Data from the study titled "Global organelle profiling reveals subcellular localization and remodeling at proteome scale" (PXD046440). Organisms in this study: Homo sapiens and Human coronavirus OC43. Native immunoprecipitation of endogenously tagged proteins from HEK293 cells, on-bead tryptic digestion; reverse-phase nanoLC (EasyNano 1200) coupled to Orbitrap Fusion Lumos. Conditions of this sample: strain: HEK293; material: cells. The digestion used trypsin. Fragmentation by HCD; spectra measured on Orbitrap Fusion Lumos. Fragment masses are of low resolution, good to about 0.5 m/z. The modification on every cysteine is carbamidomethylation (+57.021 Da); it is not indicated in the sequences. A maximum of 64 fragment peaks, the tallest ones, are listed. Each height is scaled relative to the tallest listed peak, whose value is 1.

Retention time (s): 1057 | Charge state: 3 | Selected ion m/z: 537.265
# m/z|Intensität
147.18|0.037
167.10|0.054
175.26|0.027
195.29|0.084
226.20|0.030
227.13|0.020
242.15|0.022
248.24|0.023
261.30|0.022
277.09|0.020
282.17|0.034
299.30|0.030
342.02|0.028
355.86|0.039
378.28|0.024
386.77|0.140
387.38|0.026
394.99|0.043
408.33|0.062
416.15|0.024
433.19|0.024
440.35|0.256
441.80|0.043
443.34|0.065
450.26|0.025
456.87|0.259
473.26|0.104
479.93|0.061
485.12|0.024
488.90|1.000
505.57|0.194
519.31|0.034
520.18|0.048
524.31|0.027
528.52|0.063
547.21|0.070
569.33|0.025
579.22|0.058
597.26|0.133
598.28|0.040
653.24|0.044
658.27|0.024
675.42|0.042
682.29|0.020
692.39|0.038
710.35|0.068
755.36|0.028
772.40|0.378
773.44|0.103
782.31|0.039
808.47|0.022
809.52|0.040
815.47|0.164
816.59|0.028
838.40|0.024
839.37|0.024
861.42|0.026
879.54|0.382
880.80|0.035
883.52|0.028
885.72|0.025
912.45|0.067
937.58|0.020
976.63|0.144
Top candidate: GHSPAFLQPQNGNSR
Confidence in the match: 0.99
Other contenders: none in contention
Elemental formula: C68H104N24O22
Calculated mass: 1608.7757 Da
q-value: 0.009
Protein's organism: Homo sapiens
Neutral mass: 1608.773 Da
Assigned peaks:
a2	167.10
y1	175.26
b3	282.17
b7++	355.86
y7++	386.77
y4-NH3	416.15
y4	433.19
b5	450.26
y5	547.21
b6-H2O	579.22
b6	597.26
b6 isotope	598.28
y6-NH3	658.27
b7-H2O	692.39
b7	710.35
y7	772.40
y7 isotope	773.44
b8	838.40